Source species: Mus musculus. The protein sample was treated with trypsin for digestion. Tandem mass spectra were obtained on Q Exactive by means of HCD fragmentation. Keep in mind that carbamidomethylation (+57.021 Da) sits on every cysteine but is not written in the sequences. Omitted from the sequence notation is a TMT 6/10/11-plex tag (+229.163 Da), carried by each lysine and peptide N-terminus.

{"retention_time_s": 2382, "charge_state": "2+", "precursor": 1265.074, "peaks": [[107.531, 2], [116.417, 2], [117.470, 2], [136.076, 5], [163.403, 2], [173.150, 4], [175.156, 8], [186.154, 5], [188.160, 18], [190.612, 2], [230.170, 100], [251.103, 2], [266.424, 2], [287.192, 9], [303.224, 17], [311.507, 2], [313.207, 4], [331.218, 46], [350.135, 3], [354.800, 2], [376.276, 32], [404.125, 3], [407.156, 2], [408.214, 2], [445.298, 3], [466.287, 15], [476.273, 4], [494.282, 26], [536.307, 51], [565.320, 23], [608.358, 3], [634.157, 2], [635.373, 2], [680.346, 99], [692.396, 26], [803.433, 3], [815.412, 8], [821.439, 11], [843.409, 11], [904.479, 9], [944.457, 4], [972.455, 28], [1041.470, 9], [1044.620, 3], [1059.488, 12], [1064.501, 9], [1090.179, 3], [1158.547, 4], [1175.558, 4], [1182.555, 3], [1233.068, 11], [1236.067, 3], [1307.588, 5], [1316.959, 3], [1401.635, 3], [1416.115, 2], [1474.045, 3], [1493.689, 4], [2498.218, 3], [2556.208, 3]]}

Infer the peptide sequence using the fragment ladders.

Since the precursor at m/z 1265.074 has charge 2+, its neutral mass is 2528.133 Da.

The y series goes from the C-terminus, and its starting value is water plus a proton (19.018):
y1 376.276: +357.258 = K(+229.16)
y2 536.307: +160.031 = C(+57.02)
y3 635.373: +99.066 = V
y4 692.396: +57.023 = G
y5 821.439: +129.043 = E
MH+ exceeds the last y ion by 1707.70, corresponding to a gap (residues unknown)

b series, read from the N-terminus, beginning at a proton (1.007):
b1 331.218: +330.211 = T with the terminal +229.16
b2 494.282: +163.064 = Y
b3 565.320: +71.038 = A
b4 680.346: +115.026 = D
b5 843.409: +163.063 = Y
b6 972.455: +129.046 = E
b7 1059.488: +87.033 = S
b8 1158.547: +99.059 = V
b10 1401.635: +243.088 = tentatively D + Q, or E + N, or G + W, order unknown

From b 1401.635, y 821.439 and the neutral mass: 307.07 = tentatively C(+57.02) + M(+15.99), order unknown

What the steps support is TYADYESV[gap 243.088][gap 307.07]EGVCK; they leave the rest open.

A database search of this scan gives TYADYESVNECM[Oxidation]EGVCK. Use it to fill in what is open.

NE weighs 243.086, for the gap of 243.088.
C[Carbamidomethyl]M[Oxidation] weighs 307.066, for the gap of 307.07.
The whole peptide comes to 2528.128 Da, against 2528.133 measured.

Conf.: 99%
Identified fragments: 376.276 = y1, 536.307 = y2, 635.373 = y3, 692.396 = y4, 821.439 = y5, 331.218 = b1, 494.282 = b2, 565.320 = b3, 680.346 = b4, 843.409 = b5, 972.455 = b6, 1059.488 = b7, 1158.547 = b8, 1401.635 = b10, 803.433 = y5-H2O, 904.479 = y6-CH4SO, 1064.501 = y7-CH4SO, 1307.588 = y9-CH4SO, 1493.689 = y11-CH4SO, 476.273 = b2-H2O, 1041.470 = b7-H2O, 303.224 = a1, 466.287 = a2, 815.412 = a5, 944.457 = a6, 1233.068 = p-CH4SO²⁺, 350.135 = int YAD, 404.125 = int NEC, 136.076 = immonium Y, 230.170 = tag ion